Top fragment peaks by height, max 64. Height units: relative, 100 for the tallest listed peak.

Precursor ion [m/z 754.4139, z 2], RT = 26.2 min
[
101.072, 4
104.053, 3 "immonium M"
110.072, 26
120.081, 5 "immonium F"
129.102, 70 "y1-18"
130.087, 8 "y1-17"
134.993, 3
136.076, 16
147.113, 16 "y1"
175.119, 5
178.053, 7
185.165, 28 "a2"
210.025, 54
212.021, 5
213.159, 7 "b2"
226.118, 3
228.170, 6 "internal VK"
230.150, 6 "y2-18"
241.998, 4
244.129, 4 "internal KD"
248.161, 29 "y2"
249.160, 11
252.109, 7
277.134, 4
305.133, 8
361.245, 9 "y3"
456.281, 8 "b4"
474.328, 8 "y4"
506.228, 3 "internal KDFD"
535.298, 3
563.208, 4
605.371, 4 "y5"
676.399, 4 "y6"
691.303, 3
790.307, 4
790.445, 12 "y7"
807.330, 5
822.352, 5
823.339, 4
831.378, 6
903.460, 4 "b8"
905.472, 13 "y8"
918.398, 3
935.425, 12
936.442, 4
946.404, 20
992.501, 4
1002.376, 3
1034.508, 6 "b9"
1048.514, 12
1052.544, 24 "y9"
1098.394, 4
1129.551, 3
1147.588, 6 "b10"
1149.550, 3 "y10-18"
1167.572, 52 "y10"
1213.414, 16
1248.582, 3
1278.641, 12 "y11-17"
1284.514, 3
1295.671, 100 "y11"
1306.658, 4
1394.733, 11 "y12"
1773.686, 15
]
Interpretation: LVKDFDNAMLITK (confidence 0.99)
Mods: none
Elemental formula: C68H114N16O20S
Theoretical neutral mass: 1506.8116 Da
Mass error: +1.1 ppm
Explained intensity: 61%
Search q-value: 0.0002
Taxon: Acanthamoeba castellanii
Precursor neutral mass: 1506.813 Da
Stretches of unproven order: none

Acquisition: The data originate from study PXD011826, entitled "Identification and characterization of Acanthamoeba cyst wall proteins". The origin of the sample is Acanthamoeba castellanii str. Neff. Recorded for this sample: strain: Neff; material: purified mature cyst walls. The protease here was trypsin.